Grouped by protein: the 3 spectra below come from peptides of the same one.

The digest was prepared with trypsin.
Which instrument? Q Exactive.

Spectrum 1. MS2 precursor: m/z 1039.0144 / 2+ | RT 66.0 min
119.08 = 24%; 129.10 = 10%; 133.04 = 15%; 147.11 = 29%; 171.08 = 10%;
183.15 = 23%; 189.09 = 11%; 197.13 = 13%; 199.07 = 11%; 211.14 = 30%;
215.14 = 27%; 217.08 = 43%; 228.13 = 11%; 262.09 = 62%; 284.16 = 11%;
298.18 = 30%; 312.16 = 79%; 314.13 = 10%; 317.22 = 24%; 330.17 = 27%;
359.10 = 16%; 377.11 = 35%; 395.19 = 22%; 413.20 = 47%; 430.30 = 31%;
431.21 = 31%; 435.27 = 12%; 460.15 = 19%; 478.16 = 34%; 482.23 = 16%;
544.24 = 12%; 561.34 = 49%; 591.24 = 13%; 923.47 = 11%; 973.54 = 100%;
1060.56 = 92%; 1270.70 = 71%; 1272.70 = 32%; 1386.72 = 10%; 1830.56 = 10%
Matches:
#1 DTITC[Carbamidomethyl]TDPISPESVMLGIK (99%)
Assigned peaks: y1-18 at 129.10, imm C(cam) at 133.04, y1 at 147.11, internal PI-28 at 183.15, a2 at 189.09, internal TI-18 at 197.13, b2-18 at 199.07, internal PI at 211.14, internal TI at 215.14, b2 at 217.08, internal TC[Carbamidomethyl] at 262.09, internal PIS at 298.18, b3-18 at 312.16, internal TDP at 314.13, y3 at 317.22, b3 at 330.17, internal C[Carbamidomethyl]TD-18 at 359.10, internal C[Carbamidomethyl]TD at 377.11, b4-18 at 413.20, y4 at 430.30, b4 at 431.21, internal TC[Carbamidomethyl]TD at 478.16, internal PESVM at 544.24, y5 at 561.34, b5 at 591.24, y9 at 973.54, y10 at 1060.56, y12 at 1270.70

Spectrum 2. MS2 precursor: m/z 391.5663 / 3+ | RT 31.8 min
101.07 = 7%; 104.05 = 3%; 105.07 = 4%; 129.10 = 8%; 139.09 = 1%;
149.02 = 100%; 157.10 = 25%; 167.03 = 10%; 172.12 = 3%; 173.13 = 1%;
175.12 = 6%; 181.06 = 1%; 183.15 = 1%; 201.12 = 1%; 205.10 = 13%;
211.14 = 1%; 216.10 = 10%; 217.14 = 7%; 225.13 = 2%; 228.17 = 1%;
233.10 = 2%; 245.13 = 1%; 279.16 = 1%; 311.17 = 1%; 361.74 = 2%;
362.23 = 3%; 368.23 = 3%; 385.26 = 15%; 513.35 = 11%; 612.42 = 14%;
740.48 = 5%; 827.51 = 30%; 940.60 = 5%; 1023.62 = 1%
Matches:
#1 TMISQVKPIR (99%)
Assigned peaks: imm M at 104.05, y1 at 175.12, a2 at 205.10, b2 at 233.10, y6-17^2 at 362.23, y3-17 at 368.23, y3 at 385.26, y4 at 513.35, y5 at 612.42, y6 at 740.48, y7 at 827.51, y8 at 940.60

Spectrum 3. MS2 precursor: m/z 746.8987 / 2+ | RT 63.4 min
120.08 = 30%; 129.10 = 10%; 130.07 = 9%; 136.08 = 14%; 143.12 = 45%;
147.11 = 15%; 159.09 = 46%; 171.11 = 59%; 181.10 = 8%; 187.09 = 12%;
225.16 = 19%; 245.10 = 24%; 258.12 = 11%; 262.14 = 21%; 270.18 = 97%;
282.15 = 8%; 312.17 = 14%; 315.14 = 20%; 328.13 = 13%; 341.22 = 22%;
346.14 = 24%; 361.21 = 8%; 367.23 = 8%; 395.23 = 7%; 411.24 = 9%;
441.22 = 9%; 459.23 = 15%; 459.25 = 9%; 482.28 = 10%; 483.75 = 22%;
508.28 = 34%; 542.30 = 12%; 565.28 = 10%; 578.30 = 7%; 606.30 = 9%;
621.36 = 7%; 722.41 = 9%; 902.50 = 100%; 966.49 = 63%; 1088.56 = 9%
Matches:
#1 GLVAWPM[Oxidation]TIFVDK (99%)
Assigned peaks: imm F at 120.08, y1-18 at 129.10, a2 at 143.12, y1 at 147.11, imm W at 159.09, b2 at 171.11, internal PM[Oxidation] at 245.10, internal AW at 258.12, y2 at 262.14, b3 at 270.18, internal PM[Oxidation]T-18 at 328.13, b4 at 341.22, internal PM[Oxidation]T at 346.14, y3 at 361.21, internal PM[Oxidation]TI at 459.23, y8^2 at 483.75, y4 at 508.28, internal PM[Oxidation]TIF at 606.30, y5 at 621.36, y6 at 722.41, y8-64 at 902.50, y8 at 966.49

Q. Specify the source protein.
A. Thioredoxin domain-containing protein (TPE_2389, S6A1R6, Treponema pedis).

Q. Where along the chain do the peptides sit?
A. TMISQVKPIR (183-192), DTITCTDPISPESVMLGIK (193-211), GLVAWPMTIFVDK (313-325).

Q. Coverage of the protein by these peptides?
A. The coverage comes to 42 of 360 residues, or 12%.